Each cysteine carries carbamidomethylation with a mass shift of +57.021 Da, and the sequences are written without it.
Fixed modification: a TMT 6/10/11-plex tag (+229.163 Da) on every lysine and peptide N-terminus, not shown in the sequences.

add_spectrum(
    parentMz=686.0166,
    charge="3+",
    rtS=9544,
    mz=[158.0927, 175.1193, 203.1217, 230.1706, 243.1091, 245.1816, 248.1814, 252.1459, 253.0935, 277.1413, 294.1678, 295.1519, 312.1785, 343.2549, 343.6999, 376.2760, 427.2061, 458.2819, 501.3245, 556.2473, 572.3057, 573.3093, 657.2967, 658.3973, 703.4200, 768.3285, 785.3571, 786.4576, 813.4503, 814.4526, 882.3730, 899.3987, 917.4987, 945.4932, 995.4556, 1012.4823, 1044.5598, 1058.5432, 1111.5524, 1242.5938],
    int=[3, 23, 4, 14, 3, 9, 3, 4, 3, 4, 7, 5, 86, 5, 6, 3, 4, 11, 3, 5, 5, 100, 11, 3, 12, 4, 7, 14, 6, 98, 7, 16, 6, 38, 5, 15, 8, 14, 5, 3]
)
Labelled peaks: 175.1193 = y1 +R, 312.1785 = y2 +H, 427.2061 = y3 +D, 556.2473 = y4 +E, 657.2967 = y5 +T, 785.3571 = y6 +Q, 899.3987 = y7 +N, 1012.4823 = y8 +L, 1111.5524 = y9 +V, 1242.5938 = y10 +M, 343.2549 = b1 +I, 458.2819 = b2 +D, 573.3093 = b3 +D, 814.4526 = b5 +LQ, 945.4932 = b6 +M, 1044.5598 = b7 +V, 158.0927 = y1-17, 294.1678 = y2-18, 295.1519 = y2-17, 768.3285 = y6-17, 882.3730 = y7-17, 995.4556 = y8-17, 786.4576 = a5, 917.4987 = a6, 243.1091 = internal-NQ, 253.0935 = internal-DH, 230.1706 = whole tag
Possible identities:
* IDDLQMVLNQTEDHR (firm)
Modified residues: only the fixed ones
Formula: C83[13C]4H143N24[15N]O30S
Calculated monoisotopic mass: 2055.0258 Da
Intensity explained: 87%
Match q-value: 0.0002

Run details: Derived from Homo sapiens. Sample details: material: lung tissue; clinical group: never-smoker lung adenocarcinoma without EGFR or ALK alteration; extract: tryptic peptides, high-pH reversed-phase fraction, global proteome; fraction: 10. Proteolysis was carried out with trypsin. Acquisition: HCD on Q Exactive.